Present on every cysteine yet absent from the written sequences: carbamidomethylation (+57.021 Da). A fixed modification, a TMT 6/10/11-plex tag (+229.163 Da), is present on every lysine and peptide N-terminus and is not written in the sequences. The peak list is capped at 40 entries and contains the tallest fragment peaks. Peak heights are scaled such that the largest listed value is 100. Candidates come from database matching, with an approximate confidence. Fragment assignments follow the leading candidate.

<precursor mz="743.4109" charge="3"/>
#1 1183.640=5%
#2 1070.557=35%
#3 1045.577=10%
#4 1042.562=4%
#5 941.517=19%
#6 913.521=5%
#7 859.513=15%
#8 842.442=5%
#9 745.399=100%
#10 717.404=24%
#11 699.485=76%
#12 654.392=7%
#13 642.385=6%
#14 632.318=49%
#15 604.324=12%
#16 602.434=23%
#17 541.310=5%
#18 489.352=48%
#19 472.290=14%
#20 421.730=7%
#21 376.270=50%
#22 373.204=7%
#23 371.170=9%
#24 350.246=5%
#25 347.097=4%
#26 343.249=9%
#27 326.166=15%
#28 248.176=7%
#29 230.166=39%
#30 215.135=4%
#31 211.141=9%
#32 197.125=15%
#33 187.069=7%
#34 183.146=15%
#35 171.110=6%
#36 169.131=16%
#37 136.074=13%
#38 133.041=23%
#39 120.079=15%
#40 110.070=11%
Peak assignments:
376.270: y1 +K
489.352: y2 +L
602.434: y3 +L
699.485: y4 +P
350.246: y4^2
859.513: y5 +C
1045.577: y7 +GE
343.249: b1 +L
472.290: b2 +E
632.318: b3 +C
745.399: b4 +L
941.517: b6 +PV
1070.557: b7 +E
1183.640: b8 +L
604.324: a3
717.404: a4
913.521: a6
1042.562: a7
169.131: int(PV-CO)
171.110: int(LG)
183.146: int(LP-CO)
187.069: int(GE)
197.125: int(PV)
211.141: int(LP)
326.166: int(PVE)
347.097: int(GEC)
371.170: int(CLP)
133.041: immonium C(cam)
230.166: cleaved tag
Best candidate: LECLPVELGECPLLK
ID confidence: high, 99%
Competing matches: none found
Mods: only the fixed ones; Formula: C94[13C]8H172N20[15N]2O28S2; Theoretical neutral mass: 2227.2362 Da; Intensity explained: 88%; Bonds covered: 12 of 14; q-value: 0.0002; Protein match: Volume-regulated anion channel subunit LRRC8A (Lrrc8a, Q80WG5); Residues: 766-780; Protein's organism: Mus musculus; Order not shown by the fragments: P5-V6, G9-E10

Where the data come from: The biological source of the sample is Mus musculus. The sample was digested using trypsin. Fragment spectra were generated by HCD and measured on Orbitrap Exploris 240.